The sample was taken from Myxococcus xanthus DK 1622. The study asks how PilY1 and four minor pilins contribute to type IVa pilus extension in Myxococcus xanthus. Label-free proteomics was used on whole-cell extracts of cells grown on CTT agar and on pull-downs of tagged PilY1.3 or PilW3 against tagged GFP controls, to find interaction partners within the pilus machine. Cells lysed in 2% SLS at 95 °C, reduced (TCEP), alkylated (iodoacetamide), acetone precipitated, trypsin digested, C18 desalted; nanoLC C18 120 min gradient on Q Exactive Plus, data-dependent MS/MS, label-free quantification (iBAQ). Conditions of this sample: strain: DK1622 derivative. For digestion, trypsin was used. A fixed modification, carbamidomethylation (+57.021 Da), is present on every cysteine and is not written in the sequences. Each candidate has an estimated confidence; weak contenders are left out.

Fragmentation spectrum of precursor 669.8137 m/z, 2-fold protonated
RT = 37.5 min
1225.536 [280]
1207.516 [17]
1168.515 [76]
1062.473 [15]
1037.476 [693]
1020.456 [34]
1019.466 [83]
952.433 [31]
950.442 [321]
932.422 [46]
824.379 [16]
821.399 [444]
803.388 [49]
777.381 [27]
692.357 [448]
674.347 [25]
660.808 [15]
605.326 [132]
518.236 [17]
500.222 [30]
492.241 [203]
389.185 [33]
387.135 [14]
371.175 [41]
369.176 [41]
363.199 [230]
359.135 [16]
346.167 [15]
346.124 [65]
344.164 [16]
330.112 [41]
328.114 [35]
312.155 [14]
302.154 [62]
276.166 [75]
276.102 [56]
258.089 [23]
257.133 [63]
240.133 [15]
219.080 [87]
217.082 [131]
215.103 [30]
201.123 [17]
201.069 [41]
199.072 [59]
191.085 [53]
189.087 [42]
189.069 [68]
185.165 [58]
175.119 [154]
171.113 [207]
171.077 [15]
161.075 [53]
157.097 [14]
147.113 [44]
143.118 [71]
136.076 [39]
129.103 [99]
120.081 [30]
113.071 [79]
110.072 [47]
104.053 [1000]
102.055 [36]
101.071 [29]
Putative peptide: LGMSEESLESTR, secure
Elemental formula: C53H91N15O23S
Precursor error: -0.3 ppm
Share of listed intensity explained: 86%
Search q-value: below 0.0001
Source protein: Transcriptional regulator, LuxR family (MXAN_6889, Q1CX69)
Taxon: Myxococcus xanthus
Order not fixed by the main ion series: none
Marked peaks:
m/z 102.055: imm(E)
m/z 104.053: imm(M)
m/z 143.118: a2
m/z 161.075: int(GM-CO)
m/z 171.077: int(ST-H2O)
m/z 171.113: b2
m/z 175.119: y1
m/z 189.069: int(GM)
m/z 189.087: int(ST)
m/z 191.085: int(MS-CO)
m/z 199.072: int(SE-H2O)
m/z 201.069: int(MS-H2O)
m/z 201.123: int(SL)
m/z 217.082: int(SE)
m/z 219.080: int(MS)
m/z 258.089: int(GMS-H2O)
m/z 276.102: int(GMS)
m/z 276.166: y2
m/z 302.154: b3
m/z 328.114: int(SEE-H2O)
m/z 346.124: int(SEE)
m/z 363.199: y3
m/z 371.175: b4-H2O
m/z 389.185: b4
m/z 492.241: y4
m/z 500.222: b5-H2O
m/z 605.326: y5
m/z 660.808: precursor-H2O++
m/z 674.347: y6-H2O
m/z 692.357: y6
m/z 803.388: y7-H2O
m/z 821.399: y7
m/z 950.442: y8
m/z 1019.466: y9-H2O
m/z 1020.456: y9-NH3
m/z 1037.476: y9
m/z 1168.515: y10
m/z 1207.516: y11-H2O
m/z 1225.536: y11